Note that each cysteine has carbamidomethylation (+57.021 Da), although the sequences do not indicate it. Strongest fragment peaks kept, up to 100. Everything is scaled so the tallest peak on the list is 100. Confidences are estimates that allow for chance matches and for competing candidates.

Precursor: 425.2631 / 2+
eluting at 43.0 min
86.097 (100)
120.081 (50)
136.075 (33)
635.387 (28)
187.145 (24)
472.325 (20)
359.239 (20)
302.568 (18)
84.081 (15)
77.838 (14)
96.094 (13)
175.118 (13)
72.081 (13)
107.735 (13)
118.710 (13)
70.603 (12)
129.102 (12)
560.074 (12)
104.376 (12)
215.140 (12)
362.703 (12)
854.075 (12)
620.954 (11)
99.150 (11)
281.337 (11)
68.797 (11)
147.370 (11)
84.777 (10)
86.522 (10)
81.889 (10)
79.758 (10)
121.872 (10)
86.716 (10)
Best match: LTYIALR [0.95]
Mods: none
Calculated monoisotopic mass: 848.5120 Da
Error: -0.4 ppm
Intensity explained: 43%
Source protein: Uncharacterized protein (ASPBRDRAFT_184688, A0A1L9UAT3)
Neutral mass: 848.512 Da
Residues the ladder does not order: L1-T2, A5-L6
Assigned peaks: 86.097: imm. L/I, 136.075: imm. Y, 175.118: y1, 187.145: a2, 215.140: b2, 359.239: y3, 472.325: y4, 635.387: y5

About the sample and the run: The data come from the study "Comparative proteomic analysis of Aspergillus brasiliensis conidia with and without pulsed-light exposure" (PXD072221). The sample was taken from Aspergillus brasiliensis CBS 101740. Sample conditions: strain: CBS 101740; material: conidia; treatment: pulsed light; dose: 1.24 J/cm2. Proteolysis was carried out with trypsin. MS instrument: Q Exactive HF.